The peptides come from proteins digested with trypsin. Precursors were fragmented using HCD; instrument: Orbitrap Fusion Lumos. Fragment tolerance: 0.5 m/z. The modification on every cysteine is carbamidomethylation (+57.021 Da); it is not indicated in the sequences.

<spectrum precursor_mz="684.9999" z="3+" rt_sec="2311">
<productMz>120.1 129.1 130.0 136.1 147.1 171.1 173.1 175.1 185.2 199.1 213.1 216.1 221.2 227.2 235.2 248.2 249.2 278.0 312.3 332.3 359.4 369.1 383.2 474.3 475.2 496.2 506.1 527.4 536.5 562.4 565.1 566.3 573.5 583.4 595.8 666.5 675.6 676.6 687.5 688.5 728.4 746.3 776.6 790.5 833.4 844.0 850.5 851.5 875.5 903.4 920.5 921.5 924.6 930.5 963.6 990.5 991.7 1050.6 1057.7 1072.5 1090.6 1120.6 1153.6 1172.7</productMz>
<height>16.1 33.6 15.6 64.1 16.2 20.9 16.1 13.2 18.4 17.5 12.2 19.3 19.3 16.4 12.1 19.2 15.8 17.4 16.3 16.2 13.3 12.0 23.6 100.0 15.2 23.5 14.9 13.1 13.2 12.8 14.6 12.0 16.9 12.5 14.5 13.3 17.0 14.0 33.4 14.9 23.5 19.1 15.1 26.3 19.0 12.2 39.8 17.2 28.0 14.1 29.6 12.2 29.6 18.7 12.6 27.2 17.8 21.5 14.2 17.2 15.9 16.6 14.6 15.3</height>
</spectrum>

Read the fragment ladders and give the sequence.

With a charge of 3+, the precursor at m/z 684.9999 amounts to 2051.978 Da as a neutral molecule.

In the y series, reading runs from the C-terminus and begins at water plus a proton (19.018):
y2 248.2: +229.2 = possibly D + N, or K/Q + T (order not shown)
y4 474.3: +226.1 = possibly E + P, or L/I + L/I (order not shown)
y5 573.5: +99.2 = V
y6 687.5: +114.0 = N
y7 850.5: +163.0 = Y
y8 963.6: +113.1 = L/I
y9 1050.6: +87.0 = S
What remains between the final y ion and the whole peptide (MH+)? 1002.4 = residues left unassigned

b fragments, read from the N-terminus, starting with one proton (1.007):
b2 175.1: +174.1 = possibly S + S
b3 312.3: +137.2 = H
b4 383.2: +70.9 = A
b5 496.2: +113.0 = L/I
b6 583.4: +87.2 = S
b7 746.3: +162.9 = Y
b8 875.5: +129.2 = E
b10 1090.6: +215.1 = possibly K/Q + S, or N + T (order not shown)

Between the cleavages of b 875.5 and y 1050.6, by the precursor mass: 127.9 = K/Q

What the steps support is <gap 174.1>HALSYE(K/Q)SLYNV<gap 226.1><gap 229.2>; they leave the rest open. I and L are not distinguished.

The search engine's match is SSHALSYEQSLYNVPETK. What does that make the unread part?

SS weighs 174.064, for the gap of 174.1.
PE weighs 226.095, for the gap of 226.1.
TK weighs 229.143, for the gap of 229.2.
The peptide's calculated mass is 2051.980 Da.

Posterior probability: 99%
Interpreted peaks:
474.3,y4
136.1,immonium Y
850.5,y7
129.1,y1-H2O
687.5,y6
875.5,b8
790.5,b14(2+)
383.2,b4
496.2,b5
1050.6,y9
248.2,y2
746.3,b7
851.5,y7 isotope
1072.5,b10-H2O
573.5,y5
312.3,b3
147.1,y1 or a2
1090.6,b10
475.2,y4 isotope
688.5,y6 isotope
903.4,b16(2+)
175.1,b2
963.6,y8
583.4,b6